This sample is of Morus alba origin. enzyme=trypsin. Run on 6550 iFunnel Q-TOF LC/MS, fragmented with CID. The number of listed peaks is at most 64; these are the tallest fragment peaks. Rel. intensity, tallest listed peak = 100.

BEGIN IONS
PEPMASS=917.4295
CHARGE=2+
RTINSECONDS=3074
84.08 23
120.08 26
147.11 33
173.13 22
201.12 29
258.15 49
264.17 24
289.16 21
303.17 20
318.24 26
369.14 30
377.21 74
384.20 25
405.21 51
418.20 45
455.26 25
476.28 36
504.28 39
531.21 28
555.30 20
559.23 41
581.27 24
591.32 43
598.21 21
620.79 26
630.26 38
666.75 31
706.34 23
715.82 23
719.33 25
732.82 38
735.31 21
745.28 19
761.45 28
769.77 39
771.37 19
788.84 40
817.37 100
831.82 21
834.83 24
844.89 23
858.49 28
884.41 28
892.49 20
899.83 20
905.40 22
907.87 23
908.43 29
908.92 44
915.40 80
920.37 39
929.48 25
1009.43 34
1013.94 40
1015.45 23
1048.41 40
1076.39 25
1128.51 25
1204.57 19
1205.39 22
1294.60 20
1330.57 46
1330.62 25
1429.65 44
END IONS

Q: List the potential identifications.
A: SIGFVSDNVGLDADHC(+57.02)K
Estimated confidence: confident, 99%
Other possibilities: none

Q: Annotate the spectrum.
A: 84.08 (immonium K-NH3), 120.08 (immonium F), 173.13 (a2), 201.12 (b2), 258.15 (b3), 405.21 (b4), 504.28 (b5), 559.23 (y4), 591.32 (b6), 630.26 (y5), 706.34 (b7), 745.28 (y6), 817.37 (y15^2), 908.43 (prec-H2O^2), 908.92 (prec-NH3^2), 915.40 (y8), 1128.51 (y10), 1204.57 (b12), 1330.57 (y12), 1429.65 (y13)

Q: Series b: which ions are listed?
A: b2, b3, b4, b5, b6, b7 and b12.

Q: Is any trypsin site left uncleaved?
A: None were missed.

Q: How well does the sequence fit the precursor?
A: Theoretical m/z 917.4254; mass error +4.4 ppm.